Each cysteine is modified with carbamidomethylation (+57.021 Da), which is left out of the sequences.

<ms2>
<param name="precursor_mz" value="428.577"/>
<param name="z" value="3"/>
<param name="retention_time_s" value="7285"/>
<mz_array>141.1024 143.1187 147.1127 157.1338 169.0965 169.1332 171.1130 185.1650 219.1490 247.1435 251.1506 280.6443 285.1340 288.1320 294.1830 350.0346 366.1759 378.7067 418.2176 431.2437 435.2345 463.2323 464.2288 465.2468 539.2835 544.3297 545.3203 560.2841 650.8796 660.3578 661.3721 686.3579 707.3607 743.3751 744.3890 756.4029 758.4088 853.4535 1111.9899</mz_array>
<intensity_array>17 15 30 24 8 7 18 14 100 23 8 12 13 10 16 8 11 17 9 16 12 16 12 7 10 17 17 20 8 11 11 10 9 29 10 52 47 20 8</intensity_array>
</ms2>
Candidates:
#1 FVIAPPDLHFK (confidence 99%)
Elemental formula: C64H94N14O14; Theoretical neutral mass: 1282.7074 Da; Bonds covered: 7 of 10; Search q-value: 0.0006; Protein: Aminotransferase family protein (Rmet_2513, Q1LKD6); Location: 247-257; Taxon: Cupriavidus metallidurans
Labelled peaks: 141.1024 = int AP-28, 147.1127 = y1, 169.0965 = int AP, 219.1490 = a2, 247.1435 = b2, 251.1506 = int LH, 285.1340 = int HF, 294.1830 = y2, 366.1759 = int DLH, 378.7067 = y6(2+), 431.2437 = y3, 463.2323 = int PDLH, 544.3297 = y4, 560.2841 = int PPDLH, 756.4029 = y6, 853.4535 = y7

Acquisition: The sample was obtained from Cupriavidus metallidurans CH34. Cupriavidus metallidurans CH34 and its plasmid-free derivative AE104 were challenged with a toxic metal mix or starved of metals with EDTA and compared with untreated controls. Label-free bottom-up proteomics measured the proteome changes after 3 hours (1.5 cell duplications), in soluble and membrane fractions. The sample: medium: Tris-buffered mineral salt medium with sodium gluconate. Proteolysis: trypsin. Fragmentation: HCD; instrument: Orbitrap Exploris 480.